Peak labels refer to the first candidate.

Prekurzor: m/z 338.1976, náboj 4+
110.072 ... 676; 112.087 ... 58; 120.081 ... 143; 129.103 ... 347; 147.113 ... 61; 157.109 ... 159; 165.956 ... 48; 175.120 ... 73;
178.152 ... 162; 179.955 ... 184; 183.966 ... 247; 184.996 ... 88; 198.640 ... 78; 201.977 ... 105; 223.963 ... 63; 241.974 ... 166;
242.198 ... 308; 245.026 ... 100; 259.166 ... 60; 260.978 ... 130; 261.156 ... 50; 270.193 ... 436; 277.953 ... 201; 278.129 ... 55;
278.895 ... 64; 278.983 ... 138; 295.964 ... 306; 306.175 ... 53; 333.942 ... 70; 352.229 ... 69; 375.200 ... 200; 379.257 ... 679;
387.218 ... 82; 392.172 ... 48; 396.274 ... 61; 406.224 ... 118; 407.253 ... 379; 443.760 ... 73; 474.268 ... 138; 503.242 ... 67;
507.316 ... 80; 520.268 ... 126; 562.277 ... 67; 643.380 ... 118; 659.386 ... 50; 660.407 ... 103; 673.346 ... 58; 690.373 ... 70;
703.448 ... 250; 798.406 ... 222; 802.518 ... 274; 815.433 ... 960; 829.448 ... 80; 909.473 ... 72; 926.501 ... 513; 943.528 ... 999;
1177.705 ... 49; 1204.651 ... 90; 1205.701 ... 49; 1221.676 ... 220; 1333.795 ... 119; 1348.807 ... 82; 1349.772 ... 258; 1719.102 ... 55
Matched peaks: {"y1": 147.113, "y3": 406.224, "y4": 520.268, "y6": 690.373, "y8": 943.528, "b2": 270.193, "b3": 407.253, "b5": 660.407, "y1-H2O": 129.103, "y4-NH3": 503.242, "y6-NH3": 673.346, "y7-NH3": 829.448, "y8-NH3": 926.501, "b5-NH3": 643.380, "a2": 242.198, "a3": 379.257, "prec-NH3 4+": 333.942, "prec": 1349.772, "immonium H": 110.072, "immonium R-NH3": 112.087}
Rank 1: RLHPRAVNCRK
Posterior probability: 0.99
Modified residues: none; Chemical formula: C56H100N24O13S; Theoretical neutral mass: 1348.7622 Da; Share of listed intensity explained: 48%; Backbone bonds with an ion: 6 of 10; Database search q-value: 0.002; Protein: Ubiquitin-ribosomal protein eL40 fusion protein (UBA52, P62987); Position in protein: 102-112; Species: Homo sapiens; Precursor neutral mass: 1348.761 Da; Order taken from the database: R1-L2, P4-R5, A6-V7, C9-R10

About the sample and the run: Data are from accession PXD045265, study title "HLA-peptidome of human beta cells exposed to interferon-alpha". The sample comes from Homo sapiens. Recorded for this sample: strain: ECN90 beta-cell line; material: pancreatic beta cells; treatment: interferon-alpha; fraction: even HPLC fractions pool. Proteolytic digestion was not part of the sample preparation. MS/MS acquired on Q Exactive HF.